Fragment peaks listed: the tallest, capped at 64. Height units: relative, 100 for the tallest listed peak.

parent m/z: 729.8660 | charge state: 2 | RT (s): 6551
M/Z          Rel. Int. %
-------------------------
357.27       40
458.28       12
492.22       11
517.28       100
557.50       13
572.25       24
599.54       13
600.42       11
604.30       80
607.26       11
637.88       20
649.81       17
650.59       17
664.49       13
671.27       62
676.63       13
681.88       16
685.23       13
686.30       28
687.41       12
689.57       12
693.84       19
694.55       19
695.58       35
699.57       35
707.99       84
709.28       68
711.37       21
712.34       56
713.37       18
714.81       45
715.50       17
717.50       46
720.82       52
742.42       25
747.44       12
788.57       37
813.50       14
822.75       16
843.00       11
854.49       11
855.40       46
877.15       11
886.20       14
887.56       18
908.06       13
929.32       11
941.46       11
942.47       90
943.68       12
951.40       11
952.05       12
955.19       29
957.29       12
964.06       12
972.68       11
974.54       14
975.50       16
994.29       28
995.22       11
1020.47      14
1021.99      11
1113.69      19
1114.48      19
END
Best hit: (carb)-NGDEIVALSPIC(cam)K [very low]
Ion assignments: 517.28 is y4+; 572.25 is b5+; 604.30 is y5+; 671.27 is b6+; 717.50 is y6+; 720.82 is prec-H2O++; 742.42 is b7+; 788.57 is y7+; 855.40 is b8+; 887.56 is y8+; 942.47 is b9+

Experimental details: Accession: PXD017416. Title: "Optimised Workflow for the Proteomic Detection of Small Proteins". Derived from Bacillus subtilis subsp. subtilis str. 168. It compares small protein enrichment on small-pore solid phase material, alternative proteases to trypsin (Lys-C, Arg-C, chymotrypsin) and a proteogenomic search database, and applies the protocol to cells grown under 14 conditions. Recorded for this sample: strain: 168 trp+; material: cells; extract: Lys-C digest; method: LTQ Orbitrap Elite, CID. Proteins were subjected to digestion with trypsin. How were the ions fragmented? By CID. The fragment scans are low resolution (about ±0.5 m/z).